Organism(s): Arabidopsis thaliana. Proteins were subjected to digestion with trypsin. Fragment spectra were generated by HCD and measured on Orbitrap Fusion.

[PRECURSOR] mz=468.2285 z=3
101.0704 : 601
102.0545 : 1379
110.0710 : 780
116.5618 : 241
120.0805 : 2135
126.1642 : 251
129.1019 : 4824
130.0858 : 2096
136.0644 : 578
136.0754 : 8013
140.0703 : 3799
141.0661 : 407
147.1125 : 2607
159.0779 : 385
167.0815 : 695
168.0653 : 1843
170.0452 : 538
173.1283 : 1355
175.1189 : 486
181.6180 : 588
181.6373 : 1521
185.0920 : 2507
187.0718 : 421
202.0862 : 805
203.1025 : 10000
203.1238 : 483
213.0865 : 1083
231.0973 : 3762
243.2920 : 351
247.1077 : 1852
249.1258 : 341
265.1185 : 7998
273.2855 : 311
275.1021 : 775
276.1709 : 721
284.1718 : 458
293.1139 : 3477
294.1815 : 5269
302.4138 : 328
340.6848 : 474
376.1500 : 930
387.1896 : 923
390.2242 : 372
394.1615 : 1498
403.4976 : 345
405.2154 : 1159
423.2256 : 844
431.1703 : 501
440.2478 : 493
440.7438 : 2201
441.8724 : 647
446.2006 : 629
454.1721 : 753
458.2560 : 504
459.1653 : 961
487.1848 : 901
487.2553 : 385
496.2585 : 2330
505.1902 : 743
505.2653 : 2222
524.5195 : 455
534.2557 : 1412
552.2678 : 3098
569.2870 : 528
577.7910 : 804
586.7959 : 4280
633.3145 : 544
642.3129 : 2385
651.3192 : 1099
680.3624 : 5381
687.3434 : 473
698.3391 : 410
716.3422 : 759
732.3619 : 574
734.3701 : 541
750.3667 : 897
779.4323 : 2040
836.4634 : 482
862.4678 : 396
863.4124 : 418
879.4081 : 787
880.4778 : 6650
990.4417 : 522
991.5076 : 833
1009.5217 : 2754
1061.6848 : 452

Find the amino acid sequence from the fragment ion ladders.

The precursor's neutral mass is 1401.664 Da, given m/z 468.2285 and charge 3+.

In the y series, reading runs from the C-terminus and begins at water plus a proton (19.018):
y1 147.1125: +128.0947 = K
y2 294.1815: +147.0690 = F
y3 423.2256: +129.0441 = E
y4 552.2678: +129.0422 = E
y5 680.3624: +128.0946 = K
y6 779.4323: +99.0699 = V
y7 880.4778: +101.0455 = T
y8 1009.5217: +129.0439 = E
From: last y ion; to: whole peptide (MH+); difference: 393.15 = a gap of unknown composition

The b ladder begins at 1.007 (a proton) and is read from the N-terminus:
b2 231.0973: +230.0900 = a mass that would fit E + T, or M + V
b3 394.1615: +163.0642 = Y

Partial sequence: [gap 230.0900]YETVKEEFK.

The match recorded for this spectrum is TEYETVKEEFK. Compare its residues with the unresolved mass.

TE accounts for the 230.0900 gap (calc. 230.090).
Its calculated mass is 1401.666 Da, and the precursor gives 1401.664.

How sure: 99%
Fragment ions:
102.05,E immonium
120.08,F immonium
129.10,y1-H2O
130.09,y1-NH3
136.08,Y immonium
147.11,y1
203.10,a2
213.09,b2-H2O
231.10,b2
265.12,int EY-CO
275.10,int EY-H2O
276.17,y2-H2O
293.11,int EY
294.18,y2
340.68,y5^2
376.15,b3-H2O
387.19,int KEE
394.16,b3
405.22,y3-H2O
423.23,y3
440.74,y7^2
496.26,y8-H2O^2
505.19,b4-H2O
505.27,y8^2
534.26,y4-H2O
552.27,y4
577.79,y9-H2O^2
586.80,y9^2
642.31,y10-H2O^2
651.32,y10^2
680.36,y5
779.43,y6
862.47,y7-H2O
880.48,y7
991.51,y8-H2O
1009.52,y8